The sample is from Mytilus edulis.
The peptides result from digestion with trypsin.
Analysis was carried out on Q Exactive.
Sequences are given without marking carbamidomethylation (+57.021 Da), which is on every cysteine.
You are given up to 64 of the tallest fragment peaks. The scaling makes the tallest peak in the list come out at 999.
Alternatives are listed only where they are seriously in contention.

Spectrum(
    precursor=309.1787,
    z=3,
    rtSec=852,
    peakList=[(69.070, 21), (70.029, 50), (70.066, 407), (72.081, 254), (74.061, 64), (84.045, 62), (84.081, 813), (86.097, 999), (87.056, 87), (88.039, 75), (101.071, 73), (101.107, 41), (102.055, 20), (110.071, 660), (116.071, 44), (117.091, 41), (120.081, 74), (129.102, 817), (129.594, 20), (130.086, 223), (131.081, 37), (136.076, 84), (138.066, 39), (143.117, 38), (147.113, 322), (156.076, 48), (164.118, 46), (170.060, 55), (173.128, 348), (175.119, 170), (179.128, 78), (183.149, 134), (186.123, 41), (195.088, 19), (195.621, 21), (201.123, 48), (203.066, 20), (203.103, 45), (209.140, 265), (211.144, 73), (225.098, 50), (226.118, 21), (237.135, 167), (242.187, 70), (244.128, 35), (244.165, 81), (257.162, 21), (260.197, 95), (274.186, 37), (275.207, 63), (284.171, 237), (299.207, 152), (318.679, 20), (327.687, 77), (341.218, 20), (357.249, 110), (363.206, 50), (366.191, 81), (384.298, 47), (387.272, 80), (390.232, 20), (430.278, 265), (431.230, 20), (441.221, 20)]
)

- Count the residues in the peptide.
  A total of 9 residues.

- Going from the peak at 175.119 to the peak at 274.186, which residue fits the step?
  The gap equals 99.067 and corresponds to valine (V), which has a residue mass of 99.068.

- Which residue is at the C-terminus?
  R, that is, arginine.

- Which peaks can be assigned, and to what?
  y1 at 175.119, y2 at 274.186, y4 at 430.278, y5++ at 284.171, y6++ at 327.687, y7++ at 363.206, b2 at 201.123, y2-NH3 at 257.162, y6-H2O++ at 318.679, a2 at 173.128, a3 at 244.165, imm. V at 72.081, imm. L/I at 86.097, imm. H at 110.071

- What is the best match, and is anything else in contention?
  SLASHGVVR (0.99)